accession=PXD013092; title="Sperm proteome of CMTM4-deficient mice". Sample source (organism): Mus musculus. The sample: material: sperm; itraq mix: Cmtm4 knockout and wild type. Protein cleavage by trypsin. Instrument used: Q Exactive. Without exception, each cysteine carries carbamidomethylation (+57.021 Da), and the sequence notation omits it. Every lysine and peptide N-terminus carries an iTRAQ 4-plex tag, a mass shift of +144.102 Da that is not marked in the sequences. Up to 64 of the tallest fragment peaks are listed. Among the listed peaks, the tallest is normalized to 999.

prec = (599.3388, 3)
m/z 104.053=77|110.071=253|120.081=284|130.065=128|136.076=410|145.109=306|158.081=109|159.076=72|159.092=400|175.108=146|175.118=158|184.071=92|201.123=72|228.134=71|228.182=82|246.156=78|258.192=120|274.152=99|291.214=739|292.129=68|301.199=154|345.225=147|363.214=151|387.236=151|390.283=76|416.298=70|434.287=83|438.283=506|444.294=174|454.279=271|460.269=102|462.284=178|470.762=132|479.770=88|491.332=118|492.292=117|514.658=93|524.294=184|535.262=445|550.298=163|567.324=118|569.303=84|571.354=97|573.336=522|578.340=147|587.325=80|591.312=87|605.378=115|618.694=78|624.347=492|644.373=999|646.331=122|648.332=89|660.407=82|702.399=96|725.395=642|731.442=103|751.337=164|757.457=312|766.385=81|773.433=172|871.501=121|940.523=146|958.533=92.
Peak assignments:
120.08	Imm-F
145.11	whole tag
159.08	internal-TG
201.12	internal-SL
228.13	internal-LN
258.19	b_1
291.21	y_1
345.23	b_2
416.30	a_3
438.28	y_2
444.29	b_3
550.30	y_3-NH3
567.32	y_3
573.34	b_4
624.35	y_4
644.37	b_5
725.40	y_5
757.46	b_6
871.50	b_7
940.52	b_8-H2O
958.53	b_8
Hits:
1) LSVEALNSLTGEFK | 0.99
Monoisotopic mass: 1794.9971 Da
Mass error: -1.4 ppm
Intensity explained: 51%
Cleavages seen: 13 of 13
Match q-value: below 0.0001
Precursor neutral mass: 1794.995 Da